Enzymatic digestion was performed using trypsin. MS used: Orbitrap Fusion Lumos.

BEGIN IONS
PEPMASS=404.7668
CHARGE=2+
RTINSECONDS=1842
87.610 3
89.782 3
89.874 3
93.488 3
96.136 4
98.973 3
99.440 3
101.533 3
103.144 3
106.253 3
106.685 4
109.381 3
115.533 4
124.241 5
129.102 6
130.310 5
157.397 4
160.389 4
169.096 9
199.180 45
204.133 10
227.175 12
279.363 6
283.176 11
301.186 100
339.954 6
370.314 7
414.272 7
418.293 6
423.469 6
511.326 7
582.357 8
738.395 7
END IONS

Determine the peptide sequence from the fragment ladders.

The neutral mass of the precursor (m/z 404.7668, 2+) is 807.519 Da.

y ions read from the C-terminal end; the starting point is water plus a proton (19.018):
y2 204.133: +185.115 = a gap that fits G + K (order open)
y3 301.186: +97.053 = P
y4 414.272: +113.086 = L/I
y5 511.326: +97.054 = P
y6 582.357: +71.031 = A
The gap from the last y ion to the whole peptide (MH+) is 226.17, which corresponds to a gap consistent with L/I + L/I

Combined: [gap 226.17]APLP[gap 185.115]. These steps give only the mass of each gap. Read L as L or I.

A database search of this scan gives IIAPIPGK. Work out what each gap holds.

226.17 Da is II, whose residues add up to 226.168.
185.115 Da is GK, whose residues add up to 185.116.
Whole peptide: calculated 807.522 Da, measured 807.519.

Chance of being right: 99%
Annotated peaks: 301.19 -> y3, 199.18 -> a2, 227.18 -> b2, 283.18 -> y6-NH3++, 204.13 -> y2, 169.10 -> internal AP, 582.36 -> y6, 511.33 -> y5, 414.27 -> y4, 129.10 -> y1-H2O